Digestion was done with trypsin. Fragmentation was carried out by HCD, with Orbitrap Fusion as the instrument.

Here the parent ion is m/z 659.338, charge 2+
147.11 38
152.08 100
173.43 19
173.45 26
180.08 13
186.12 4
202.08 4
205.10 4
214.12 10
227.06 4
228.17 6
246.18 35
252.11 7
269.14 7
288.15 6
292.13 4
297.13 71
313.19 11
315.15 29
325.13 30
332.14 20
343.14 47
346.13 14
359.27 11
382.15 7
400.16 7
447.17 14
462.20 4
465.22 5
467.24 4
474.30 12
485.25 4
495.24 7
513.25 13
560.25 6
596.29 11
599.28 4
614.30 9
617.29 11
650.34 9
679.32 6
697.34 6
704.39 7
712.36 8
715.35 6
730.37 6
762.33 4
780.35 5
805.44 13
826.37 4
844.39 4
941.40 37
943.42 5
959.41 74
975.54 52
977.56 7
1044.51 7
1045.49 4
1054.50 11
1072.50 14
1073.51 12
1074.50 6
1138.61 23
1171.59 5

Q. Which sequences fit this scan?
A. [Acetyl]-HYGLTTEDIVK (fairly high)

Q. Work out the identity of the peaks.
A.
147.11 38 y1
152.08 100 a1
173.43 19 unknown
173.45 26 unknown
180.08 13 b1
186.12 4 unknown
202.08 4 unknown
205.10 4 unknown
214.12 10 unknown
227.06 4 unknown
228.17 6 y2-H2O
246.18 35 y2
252.11 7 unknown
269.14 7 unknown
288.15 6 unknown
292.13 4 unknown
297.13 71 unknown
313.19 11 unknown
315.15 29 a2
325.13 30 b2-H2O
332.14 20 unknown
343.14 47 b2
346.13 14 internal TED
359.27 11 y3
382.15 7 b3-H2O
400.16 7 b3
447.17 14 unknown
462.20 4 unknown
465.22 5 unknown
467.24 4 unknown
474.30 12 y4
485.25 4 a4
495.24 7 b4-H2O
513.25 13 b4
560.25 6 unknown
596.29 11 b5-H2O
599.28 4 unknown
614.30 9 b5
617.29 11 unknown
650.34 9 precursor-H2O^2+
679.32 6 unknown
697.34 6 b6-H2O
704.39 7 y6
712.36 8 unknown
715.35 6 b6
730.37 6 unknown
762.33 4 unknown
780.35 5 unknown
805.44 13 y7
826.37 4 b7-H2O
844.39 4 b7
941.40 37 b8-H2O
943.42 5 unknown
959.41 74 b8
975.54 52 y9
977.56 7 unknown
1044.51 7 a9
1045.49 4 unknown
1054.50 11 b9-H2O
1072.50 14 b9
1073.51 12 unknown
1074.50 6 unknown
1138.61 23 y10
1171.59 5 b10

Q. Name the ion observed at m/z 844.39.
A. The annotation at m/z 844.39 is b7, which stands for the first 7 residues (HYGLTTE), charge 1+.

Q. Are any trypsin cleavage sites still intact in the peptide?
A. No missed sites.